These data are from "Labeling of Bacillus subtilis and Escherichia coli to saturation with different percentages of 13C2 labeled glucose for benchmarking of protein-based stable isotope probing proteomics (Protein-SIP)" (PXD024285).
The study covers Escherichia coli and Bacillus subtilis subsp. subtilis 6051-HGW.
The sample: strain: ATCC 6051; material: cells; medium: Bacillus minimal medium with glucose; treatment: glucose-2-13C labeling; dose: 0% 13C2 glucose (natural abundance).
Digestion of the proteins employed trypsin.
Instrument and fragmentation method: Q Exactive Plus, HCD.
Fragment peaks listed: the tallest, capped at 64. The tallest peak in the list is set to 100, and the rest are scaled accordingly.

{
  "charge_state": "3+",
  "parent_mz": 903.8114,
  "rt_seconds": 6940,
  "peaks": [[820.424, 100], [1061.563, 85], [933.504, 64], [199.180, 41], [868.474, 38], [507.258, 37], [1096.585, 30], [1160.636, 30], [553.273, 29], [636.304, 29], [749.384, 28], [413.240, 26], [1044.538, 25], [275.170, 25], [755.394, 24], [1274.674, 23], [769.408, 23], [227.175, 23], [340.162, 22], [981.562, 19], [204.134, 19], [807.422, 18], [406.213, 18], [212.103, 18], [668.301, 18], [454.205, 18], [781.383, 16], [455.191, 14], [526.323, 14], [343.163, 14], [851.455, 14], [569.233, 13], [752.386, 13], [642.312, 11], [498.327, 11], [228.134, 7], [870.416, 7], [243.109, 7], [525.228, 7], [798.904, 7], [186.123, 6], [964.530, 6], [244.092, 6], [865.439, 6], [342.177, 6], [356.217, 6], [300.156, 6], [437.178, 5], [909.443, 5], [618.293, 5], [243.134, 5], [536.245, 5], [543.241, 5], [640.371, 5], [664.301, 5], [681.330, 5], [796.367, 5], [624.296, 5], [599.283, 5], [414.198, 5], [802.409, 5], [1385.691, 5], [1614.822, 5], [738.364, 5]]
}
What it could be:
1. IIEGLNEVIDPNQNVQIALETMAGK - 0.99
PTMs: none; Elemental formula: C117H197N31O40S; Calculated mass: 2708.4055 Da; Explained intensity: 85%; Bonds covered: 20 of 24; Taxon: Bacillus subtilis; Precursor neutral mass: 2708.412 Da; Order taken from the database: P11-Q13, G24-K25
Assigned peaks: y2-H2O = 186.123 | a2 = 199.180 | y2 = 204.134 | PN internal = 212.103 | b2 = 227.175 | LN internal = 228.134 | NQ internal = 243.109 | IE internal = 243.134 | NE internal = 244.092 | y3 = 275.170 | IEG internal = 300.156 | PNQ internal = 340.162 | QNV internal = 342.177 | NEV internal = 343.163 | b3 = 356.217 | y4 = 406.213 | b4 = 413.240 | EGLN internal = 414.198 | PNQN internal = 454.205 | a5 = 498.327 | y5 = 507.258 | b5 = 526.323 | PNQNV internal = 553.273 | y6-H2O = 618.293 | y6 = 636.304 | b6 = 640.371 | PNQNVQ internal = 681.330 | y7 = 749.384 | b7-NH3 = 752.386 | b7 = 769.408 | y15-NH3++ = 798.904 | y8-H2O = 802.409 | y15++ = 807.422 | y8 = 820.424 | b8-NH3 = 851.455 | b8 = 868.474 | y9 = 933.504 | b9-NH3 = 964.530 | b9 = 981.562 | y10-NH3 = 1044.538 | y10 = 1061.563 | b10 = 1096.585 | y11 = 1160.636 | y12 = 1274.674